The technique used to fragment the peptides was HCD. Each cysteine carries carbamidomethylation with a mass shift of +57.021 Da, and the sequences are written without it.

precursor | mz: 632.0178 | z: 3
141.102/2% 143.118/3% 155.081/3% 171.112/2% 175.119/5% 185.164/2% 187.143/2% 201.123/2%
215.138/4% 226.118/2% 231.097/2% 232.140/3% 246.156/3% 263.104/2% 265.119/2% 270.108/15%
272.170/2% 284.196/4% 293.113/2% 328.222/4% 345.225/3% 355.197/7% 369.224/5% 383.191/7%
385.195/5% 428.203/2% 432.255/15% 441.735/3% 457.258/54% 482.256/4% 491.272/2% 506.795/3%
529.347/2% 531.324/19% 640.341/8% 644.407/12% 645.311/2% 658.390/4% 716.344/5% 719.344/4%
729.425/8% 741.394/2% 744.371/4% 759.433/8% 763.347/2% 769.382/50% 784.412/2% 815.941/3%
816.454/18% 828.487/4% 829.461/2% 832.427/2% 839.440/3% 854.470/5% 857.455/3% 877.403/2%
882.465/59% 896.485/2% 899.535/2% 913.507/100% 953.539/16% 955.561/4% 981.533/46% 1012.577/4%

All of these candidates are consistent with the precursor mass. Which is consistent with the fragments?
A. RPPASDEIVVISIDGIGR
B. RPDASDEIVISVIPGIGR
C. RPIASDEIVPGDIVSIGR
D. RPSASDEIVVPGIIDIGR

Answer: C (RPIASDEIVPGDIVSIGR).

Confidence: 0.99
Fragment ions:
int IG-CO 143.12
int PG 155.08
int IG 171.11
y1 175.12
int SI 201.12
y2 232.14
int PGD 270.11
y3 345.23
int PGDI 383.19
b7++ 385.20
y4 432.26
b8++ 441.74
y9++ 457.26
int PGDIV 482.26
b9++ 491.27
y10++ 506.80
y5 531.32
b6 640.34
y6 644.41
y7 759.43
b7 769.38
y8 816.45
a8 854.47
b8 882.47
y9-NH3 896.49
y9 913.51
a9 953.54
b9 981.53
y10 1012.58